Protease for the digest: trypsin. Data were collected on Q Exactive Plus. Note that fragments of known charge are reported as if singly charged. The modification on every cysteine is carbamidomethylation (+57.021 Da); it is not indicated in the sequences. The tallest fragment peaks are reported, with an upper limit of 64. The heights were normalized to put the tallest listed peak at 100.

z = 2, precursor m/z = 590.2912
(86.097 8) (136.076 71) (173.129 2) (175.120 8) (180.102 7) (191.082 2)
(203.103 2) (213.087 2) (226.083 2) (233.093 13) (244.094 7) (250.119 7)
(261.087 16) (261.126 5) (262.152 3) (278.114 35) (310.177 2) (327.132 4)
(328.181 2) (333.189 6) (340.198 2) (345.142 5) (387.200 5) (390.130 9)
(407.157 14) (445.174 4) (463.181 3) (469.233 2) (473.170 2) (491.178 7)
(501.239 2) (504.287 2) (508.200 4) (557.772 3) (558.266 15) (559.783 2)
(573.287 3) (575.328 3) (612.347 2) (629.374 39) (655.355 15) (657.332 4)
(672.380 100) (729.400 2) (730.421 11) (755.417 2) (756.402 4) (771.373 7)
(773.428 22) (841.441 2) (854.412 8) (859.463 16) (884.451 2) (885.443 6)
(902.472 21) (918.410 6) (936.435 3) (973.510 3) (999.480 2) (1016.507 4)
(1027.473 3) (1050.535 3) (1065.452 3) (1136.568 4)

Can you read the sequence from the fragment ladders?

Taking the precursor at m/z 590.2912 with its charge of 2+, we get a neutral mass of 1178.568 Da.

The y ions, taken from the C-terminus, build up from water plus a proton (19.018):
y1 175.120: +156.102 = R
y2 262.152: +87.032 = S
y3 333.189: +71.037 = A
y4 504.287: +171.098 = K(+43.01)
y5 575.328: +71.041 = A
y6 672.380: +97.052 = P
y7 773.428: +101.048 = T
y8 902.472: +129.044 = E
y9 1016.507: +114.035 = N
Intact peptide (MH+) less the final y ion: 163.07 = Y

b series from the N-terminal end, starting value H+ (1.007):
b2 278.114: +277.107 = a gap consistent with N + Y
b3 407.157: +129.043 = E
b4 508.200: +101.043 = T

Matched peptide: YNETPAK[Carbamyl]ASR. Calculated mass: 1178.568 Da.

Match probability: 0.90
Assignments: 672.380 [y6]; 136.076 [Imm-Y]; 278.114 [b2]; 773.428 [y7]; 902.472 [y8]; 261.087 [b2-NH3]; 655.355 [y6-NH3]; 407.157 [b3]; 390.130 [b3-NH3]; 175.120 [y1]; 244.094 [internal-NE]; 491.178 [b4-NH3]; 250.119 [a2]; 333.189 [y3]; 885.443 [y8-NH3]; 345.142 [internal-NET]; 756.402 [y7-NH3]; 508.200 [b4]; 1016.507 [y9]; 327.132 [internal-NET-H2O]; 575.328 [y5]; 262.152 [y2]; 226.083 [internal-NE-H2O]; 504.287 [y4]; 755.417 [y7-H2O]; 999.480 [y9-NH3]; 328.181 [y6-NH3++]; 340.198 [internal-PAK[Carbamyl]]